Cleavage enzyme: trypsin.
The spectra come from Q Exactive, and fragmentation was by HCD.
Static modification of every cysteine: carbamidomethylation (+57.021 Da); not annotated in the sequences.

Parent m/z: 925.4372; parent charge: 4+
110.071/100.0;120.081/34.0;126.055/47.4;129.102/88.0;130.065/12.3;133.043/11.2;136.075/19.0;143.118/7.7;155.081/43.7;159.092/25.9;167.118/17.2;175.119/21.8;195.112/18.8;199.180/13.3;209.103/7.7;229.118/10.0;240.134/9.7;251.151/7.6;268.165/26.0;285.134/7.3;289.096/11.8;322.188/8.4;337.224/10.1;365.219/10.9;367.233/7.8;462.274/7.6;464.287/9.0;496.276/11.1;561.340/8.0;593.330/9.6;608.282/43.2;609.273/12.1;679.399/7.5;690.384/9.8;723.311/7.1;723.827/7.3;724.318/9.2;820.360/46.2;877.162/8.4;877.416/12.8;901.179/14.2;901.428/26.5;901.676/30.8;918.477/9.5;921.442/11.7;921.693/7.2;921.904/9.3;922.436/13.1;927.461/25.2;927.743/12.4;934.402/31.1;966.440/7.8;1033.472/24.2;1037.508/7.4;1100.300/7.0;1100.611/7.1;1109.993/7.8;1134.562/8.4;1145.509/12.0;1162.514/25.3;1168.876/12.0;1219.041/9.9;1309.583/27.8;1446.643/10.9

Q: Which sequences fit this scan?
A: PPPGIVEIDSEKFACQWLNAHFEVNPDCSVSR (confidence 0.99)

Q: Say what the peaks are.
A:
110.07,imm. H
820.36,y7
155.08,internal PG
608.28,y5
120.08,imm. F
934.40,y8
901.68,y31⁴⁺ iso2
1309.58,y11
901.43,y31⁴⁺ iso1
268.17,internal PGI
159.09,imm. W
1162.51,y10
1033.47,y9
175.12,y1
195.11,b2
167.12,a2
901.18,y31⁴⁺
927.74,y23³⁺
1168.88,y30³⁺
1145.51,y19²⁺
289.10,internal CQ
133.04,imm. C(cam)
496.28,internal PGIVE
365.22,internal PPGI
1446.64,y12
229.12,internal VE
1219.04,y20²⁺
690.38,b7
593.33,internal PPGIVE
464.29,internal PPGIV
1134.56,b11
561.34,b6
367.23,internal PGIV
1109.99,y18²⁺
209.10,internal AH
462.27,b5
285.13,internal HF
723.83,y12²⁺
723.31,y6